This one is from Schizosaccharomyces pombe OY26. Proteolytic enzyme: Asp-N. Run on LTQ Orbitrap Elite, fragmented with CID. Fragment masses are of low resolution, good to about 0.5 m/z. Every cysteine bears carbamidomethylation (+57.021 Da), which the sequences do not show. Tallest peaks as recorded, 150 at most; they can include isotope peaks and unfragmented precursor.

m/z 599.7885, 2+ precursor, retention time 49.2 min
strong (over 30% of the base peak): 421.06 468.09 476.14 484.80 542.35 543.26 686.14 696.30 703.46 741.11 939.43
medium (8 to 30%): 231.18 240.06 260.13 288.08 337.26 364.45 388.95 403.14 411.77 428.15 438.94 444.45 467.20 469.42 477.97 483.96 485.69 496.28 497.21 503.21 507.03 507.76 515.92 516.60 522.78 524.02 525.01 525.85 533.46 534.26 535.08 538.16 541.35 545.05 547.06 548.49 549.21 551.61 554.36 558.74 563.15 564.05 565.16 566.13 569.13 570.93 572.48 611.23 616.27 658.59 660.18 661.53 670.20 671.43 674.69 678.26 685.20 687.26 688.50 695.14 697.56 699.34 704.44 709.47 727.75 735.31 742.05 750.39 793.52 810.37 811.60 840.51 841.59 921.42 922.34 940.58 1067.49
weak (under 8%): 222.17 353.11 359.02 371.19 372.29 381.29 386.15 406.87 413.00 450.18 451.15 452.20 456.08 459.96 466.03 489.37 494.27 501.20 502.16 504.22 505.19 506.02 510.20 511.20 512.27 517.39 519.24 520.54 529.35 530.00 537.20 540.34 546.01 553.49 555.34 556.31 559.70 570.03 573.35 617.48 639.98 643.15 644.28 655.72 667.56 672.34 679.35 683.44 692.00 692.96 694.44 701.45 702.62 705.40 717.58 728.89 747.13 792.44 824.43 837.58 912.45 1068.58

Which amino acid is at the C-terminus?
Leucine or isoleucine (L/I)

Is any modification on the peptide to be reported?
No, nothing to report.

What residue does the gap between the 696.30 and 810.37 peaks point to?
The gap amounts to 114.07; the matching residue is asparagine (N) at residue mass 114.04.

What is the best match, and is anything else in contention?
* DDGAHSINEKL, 99%

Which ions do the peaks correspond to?
231.18 is b2; 260.13 is a3; 288.08 is b3; 421.06 is y7^2; 484.80 is y9^2; 496.28 is b5; 497.21 is b5 M+1; 503.21 is y4; 504.22 is y4 M+1; 542.35 is y10^2; 696.30 is b7; 703.46 is y6; 704.44 is y6 M+1; 792.44 is b8-H2O; 810.37 is b8; 840.51 is y7; 841.59 is y7 M+1; 921.42 is b9-H2O; 939.43 is b9; 940.58 is b9 M+1; 1067.49 is b10; 1068.58 is b10 M+1

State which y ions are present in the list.
y4, y6, y7, y9 and y10.

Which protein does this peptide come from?
Cys-Gly metallodipeptidase dug1 (dug1, Q9P6I2), residues 442 to 452.

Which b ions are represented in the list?
b2, b3, b5, b7, b8, b9 and b10.